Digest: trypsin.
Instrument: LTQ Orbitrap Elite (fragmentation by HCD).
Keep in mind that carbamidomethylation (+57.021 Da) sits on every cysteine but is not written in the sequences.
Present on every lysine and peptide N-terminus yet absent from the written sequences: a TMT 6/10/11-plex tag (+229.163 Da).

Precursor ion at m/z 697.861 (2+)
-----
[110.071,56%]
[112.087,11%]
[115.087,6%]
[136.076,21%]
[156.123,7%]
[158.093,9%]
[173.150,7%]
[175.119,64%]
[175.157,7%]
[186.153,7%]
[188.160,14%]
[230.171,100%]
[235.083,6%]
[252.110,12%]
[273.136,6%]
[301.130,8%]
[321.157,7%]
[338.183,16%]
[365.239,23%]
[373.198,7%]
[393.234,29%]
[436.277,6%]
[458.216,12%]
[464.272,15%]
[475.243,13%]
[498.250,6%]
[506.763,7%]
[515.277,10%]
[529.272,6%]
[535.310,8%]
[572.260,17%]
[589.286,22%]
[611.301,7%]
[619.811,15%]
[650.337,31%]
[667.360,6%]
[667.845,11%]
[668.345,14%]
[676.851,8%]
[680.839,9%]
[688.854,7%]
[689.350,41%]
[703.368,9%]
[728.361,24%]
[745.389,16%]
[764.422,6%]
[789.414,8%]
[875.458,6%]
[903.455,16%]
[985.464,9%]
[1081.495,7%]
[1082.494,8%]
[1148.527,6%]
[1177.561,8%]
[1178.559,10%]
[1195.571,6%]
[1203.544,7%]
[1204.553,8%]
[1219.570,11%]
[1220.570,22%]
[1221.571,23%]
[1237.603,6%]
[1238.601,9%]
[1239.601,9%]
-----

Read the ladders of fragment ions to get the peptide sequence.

In neutral form, the 2+ precursor at m/z 697.861 has a mass of 1393.707 Da.

y-ion ladder, read starting at the C-terminus, from H2O plus a proton (19.018):
y1 175.119: +156.101 = R
y2 338.183: +163.064 = Y
y3 475.243: +137.060 = H
y4 589.286: +114.043 = N
y5 745.389: +156.103 = R
Taking the last y ion from MH+ leaves 649.33 = residues not identified by this step

b series, reading in from the N-terminus, initial value a proton (1.007):
b1 393.234: +392.227 = Y with the terminal +229.16
b2 464.272: +71.038 = A
b3 535.310: +71.038 = A
b4 650.337: +115.027 = D

Sequence matched: YAADRNHYR (theoretical mass 1393.705 Da).

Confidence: 99%
Marked peaks: y1 +R = 175.119, y2 +Y = 338.183, y3 +H = 475.243, y4 +N = 589.286, y5 +R = 745.389, y5 2+ = 373.198, b1 +Y = 393.234, b2 +A = 464.272, b3 +A = 535.310, b4 +D = 650.337, b7 2+ +RNH = 529.272, y1-NH3 = 158.093, y2-NH3 = 321.157, y3-NH3 = 458.216, y4-NH3 = 572.260, y5-NH3 = 728.361, y8-NH3 = 985.464, b5-NH3 = 789.414, b6-NH3 = 903.455, a1 = 365.239, a2 = 436.277, precursor-H2O 2+ = 688.854, precursor-NH3 2+ = 689.350, int. NH = 252.110, int. HY-CO = 273.136, int. HY = 301.130, immonium H = 110.071, immonium R-NH3 = 112.087, immonium Y = 136.076, whole tag = 230.171